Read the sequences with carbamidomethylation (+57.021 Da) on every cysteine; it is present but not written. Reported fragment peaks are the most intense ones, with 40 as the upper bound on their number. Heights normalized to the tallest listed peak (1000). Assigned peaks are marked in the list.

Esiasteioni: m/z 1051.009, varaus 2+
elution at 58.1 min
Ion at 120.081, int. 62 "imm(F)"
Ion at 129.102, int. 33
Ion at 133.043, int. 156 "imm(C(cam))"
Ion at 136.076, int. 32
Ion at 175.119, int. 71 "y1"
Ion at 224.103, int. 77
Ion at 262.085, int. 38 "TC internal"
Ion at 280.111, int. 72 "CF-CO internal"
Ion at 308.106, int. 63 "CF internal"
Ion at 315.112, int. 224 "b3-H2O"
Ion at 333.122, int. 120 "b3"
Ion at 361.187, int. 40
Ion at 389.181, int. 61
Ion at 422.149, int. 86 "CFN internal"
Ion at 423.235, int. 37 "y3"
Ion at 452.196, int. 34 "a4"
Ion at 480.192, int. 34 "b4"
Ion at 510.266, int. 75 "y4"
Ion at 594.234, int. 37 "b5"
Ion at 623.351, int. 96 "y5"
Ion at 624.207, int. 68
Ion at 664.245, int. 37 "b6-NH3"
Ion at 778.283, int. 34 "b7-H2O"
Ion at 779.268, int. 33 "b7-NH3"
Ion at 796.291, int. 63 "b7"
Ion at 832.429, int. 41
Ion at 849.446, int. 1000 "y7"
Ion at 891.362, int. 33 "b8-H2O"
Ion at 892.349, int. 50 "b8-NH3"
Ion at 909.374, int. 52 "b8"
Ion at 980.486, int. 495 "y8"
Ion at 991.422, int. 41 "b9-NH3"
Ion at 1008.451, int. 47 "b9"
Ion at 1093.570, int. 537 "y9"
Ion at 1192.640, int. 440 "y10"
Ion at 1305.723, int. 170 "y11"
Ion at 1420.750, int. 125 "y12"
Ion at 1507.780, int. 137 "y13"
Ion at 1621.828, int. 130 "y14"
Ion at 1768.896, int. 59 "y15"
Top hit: ATCFNSDIVLMPELSTFR
How sure: near certain
Mods: only the fixed ones
Molecular formula: C92H145N23O29S2
Intensity explained: 93%
Backbone bonds with an ion: 13 of 17
From protein: Lengsin (LGSN, F1MZE0)
Location: 205-222
Taxon: Bos taurus
Observed mass: 2100.003 Da

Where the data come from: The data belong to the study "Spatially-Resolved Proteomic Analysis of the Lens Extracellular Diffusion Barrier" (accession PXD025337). Sample source (organism): Bos taurus. The sample: material: lens cortex (laser capture microdissected). Digest: trypsin. These are HCD spectra acquired on Q Exactive Plus.